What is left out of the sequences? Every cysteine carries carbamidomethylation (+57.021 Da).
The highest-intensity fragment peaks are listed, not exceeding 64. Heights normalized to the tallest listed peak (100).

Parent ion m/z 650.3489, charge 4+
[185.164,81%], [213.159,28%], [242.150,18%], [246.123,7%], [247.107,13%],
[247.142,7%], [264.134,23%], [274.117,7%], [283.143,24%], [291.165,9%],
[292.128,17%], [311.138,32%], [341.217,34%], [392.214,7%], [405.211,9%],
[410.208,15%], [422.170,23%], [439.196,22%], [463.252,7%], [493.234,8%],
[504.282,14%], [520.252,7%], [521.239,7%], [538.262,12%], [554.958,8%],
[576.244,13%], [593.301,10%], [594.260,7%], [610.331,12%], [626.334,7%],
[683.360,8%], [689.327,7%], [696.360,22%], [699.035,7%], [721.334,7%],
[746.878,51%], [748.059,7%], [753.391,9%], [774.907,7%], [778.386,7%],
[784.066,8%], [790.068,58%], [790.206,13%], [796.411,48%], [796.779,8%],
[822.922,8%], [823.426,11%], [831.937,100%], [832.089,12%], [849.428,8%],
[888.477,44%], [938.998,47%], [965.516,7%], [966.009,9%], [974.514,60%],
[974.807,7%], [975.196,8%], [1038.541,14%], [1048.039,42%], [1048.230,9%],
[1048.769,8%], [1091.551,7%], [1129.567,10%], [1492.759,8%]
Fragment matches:
* 291.165 = y3
* 392.214 = y4
* 463.252 = y5
* 721.334 = y7
* 849.428 = y8
* 1091.551 = y9
* 610.331 = y10²⁺
* 696.360 = y12²⁺
* 1492.759 = y13
* 746.878 = y13²⁺
* 796.411 = y14²⁺
* 831.937 = y15²⁺
* 554.958 = y15³⁺
* 888.477 = y16²⁺
* 938.998 = y17²⁺
* 626.334 = y17³⁺
* 974.514 = y18²⁺
* 1048.039 = y19²⁺
* 699.035 = y19³⁺
* 1129.567 = y20²⁺
* 753.391 = y20³⁺
* 213.159 = b2
* 341.217 = b3
* 504.282 = b4
* 823.426 = b7
* 822.922 = y15-H2O²⁺
* 965.516 = y18-H2O²⁺
* 966.009 = y18-NH3²⁺
* 185.164 = a2
* 242.150 = int(IQ)
* 264.134 = int(QY-CO)
* 283.143 = int(YF-CO)
* 292.128 = int(QY)
* 311.138 = int(YF)
* 405.211 = int(IQY)
* 439.196 = int(QYF)
ID: VIQYFATIAVTGDKK(+114.04)KEEATSGK [likely]; alternatively VIQYFATIAVTGDK(+114.04)KKEEATSGK [unlikely]

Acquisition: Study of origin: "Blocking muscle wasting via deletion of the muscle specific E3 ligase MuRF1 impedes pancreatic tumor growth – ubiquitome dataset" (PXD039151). The origin of the sample is Mus musculus. The study asks whether the muscle-specific E3 ubiquitin ligase MuRF1 is required for muscle wasting caused by pancreatic cancer. Wild-type and MuRF1 knockout mice received orthotopic KPC pancreatic tumor cells or saline (sham), and tibialis anterior muscles were collected over tumor progression. This dataset covers the ubiquitinome, measured on pooled muscle samples per group. The sample: material: tibialis anterior muscle (pooled); extract: diGly (K-ε-GG) ubiquitin remnant peptide enrichment. Enzyme: trypsin. The mass spectrometer used was Orbitrap Fusion Lumos, with HCD as the fragmentation method.